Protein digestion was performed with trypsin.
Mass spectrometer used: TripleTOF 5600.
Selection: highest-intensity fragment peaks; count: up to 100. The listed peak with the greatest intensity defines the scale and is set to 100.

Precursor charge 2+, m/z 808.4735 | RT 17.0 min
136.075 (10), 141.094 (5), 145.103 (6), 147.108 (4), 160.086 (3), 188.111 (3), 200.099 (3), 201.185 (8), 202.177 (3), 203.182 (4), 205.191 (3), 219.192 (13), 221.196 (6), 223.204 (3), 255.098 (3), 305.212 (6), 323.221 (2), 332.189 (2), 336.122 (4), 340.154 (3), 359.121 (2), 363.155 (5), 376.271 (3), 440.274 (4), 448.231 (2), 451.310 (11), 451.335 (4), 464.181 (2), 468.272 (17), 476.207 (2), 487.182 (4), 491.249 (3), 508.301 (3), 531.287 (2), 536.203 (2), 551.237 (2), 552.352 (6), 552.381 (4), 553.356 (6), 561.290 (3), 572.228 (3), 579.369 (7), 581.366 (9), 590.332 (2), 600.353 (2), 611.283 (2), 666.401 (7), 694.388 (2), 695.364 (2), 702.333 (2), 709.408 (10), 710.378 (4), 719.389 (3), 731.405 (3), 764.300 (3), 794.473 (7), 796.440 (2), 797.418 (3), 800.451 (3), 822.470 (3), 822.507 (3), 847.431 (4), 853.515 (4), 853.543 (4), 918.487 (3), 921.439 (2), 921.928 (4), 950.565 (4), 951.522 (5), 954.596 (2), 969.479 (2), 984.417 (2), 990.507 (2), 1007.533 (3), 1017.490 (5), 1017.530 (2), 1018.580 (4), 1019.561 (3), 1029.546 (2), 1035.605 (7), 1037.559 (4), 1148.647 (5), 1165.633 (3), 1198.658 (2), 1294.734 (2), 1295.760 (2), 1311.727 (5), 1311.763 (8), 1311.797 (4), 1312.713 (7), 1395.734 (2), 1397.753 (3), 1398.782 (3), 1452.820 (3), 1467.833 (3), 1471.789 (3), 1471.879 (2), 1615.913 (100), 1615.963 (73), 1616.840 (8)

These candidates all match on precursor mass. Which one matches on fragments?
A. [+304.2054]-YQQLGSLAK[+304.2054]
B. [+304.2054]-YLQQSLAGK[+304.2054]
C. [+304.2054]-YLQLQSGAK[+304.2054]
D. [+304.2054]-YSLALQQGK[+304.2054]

(C)

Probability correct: 99%
Fragment annotation:
* 451.310 = y1
* 579.369 = y3
* 666.401 = y4
* 794.473 = y5
* 1035.605 = y7
* 468.272 = b1
* 581.366 = b2
* 709.408 = b3
* 822.507 = b4
* 950.565 = b5
* 1165.633 = b8
* 1018.580 = y7-17
* 1019.561 = b6-18
* 1148.647 = b8-17
* 440.274 = a1
* 553.356 = a2
* 136.075 = immonium Y
* 305.212 = cleaved tag